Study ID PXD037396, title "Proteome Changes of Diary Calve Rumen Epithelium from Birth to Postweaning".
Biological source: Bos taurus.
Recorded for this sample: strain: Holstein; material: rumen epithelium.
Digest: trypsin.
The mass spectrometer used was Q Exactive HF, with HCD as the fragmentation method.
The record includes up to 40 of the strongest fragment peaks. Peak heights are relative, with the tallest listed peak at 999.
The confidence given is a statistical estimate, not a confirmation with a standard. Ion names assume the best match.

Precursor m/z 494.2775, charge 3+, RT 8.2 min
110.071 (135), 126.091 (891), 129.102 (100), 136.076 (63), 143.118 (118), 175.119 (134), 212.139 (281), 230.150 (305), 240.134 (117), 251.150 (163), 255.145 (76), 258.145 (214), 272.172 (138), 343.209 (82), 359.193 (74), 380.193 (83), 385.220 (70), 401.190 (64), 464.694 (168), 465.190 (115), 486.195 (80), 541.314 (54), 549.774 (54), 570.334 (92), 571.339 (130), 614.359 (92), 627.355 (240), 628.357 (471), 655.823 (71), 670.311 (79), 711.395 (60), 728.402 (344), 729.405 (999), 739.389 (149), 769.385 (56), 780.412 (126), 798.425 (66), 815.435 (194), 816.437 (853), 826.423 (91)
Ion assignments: imm. H 110.071, y(1)-H2O 129.102, y(11)^2 627.355, y(6) 670.311, y(7) 769.385
Candidates, best first:
1. QVRTKVVDVHDGK (90%)
PTMs: none
Elemental formula: C63H109N21O20
Share of listed intensity explained: 8%
Cleavages seen: 3 of 12
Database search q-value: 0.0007
Protein: Keratin, type I cytoskeletal 14 (KRT14, P05785)
Protein positions: 68-80
Neutral mass: 1479.811 Da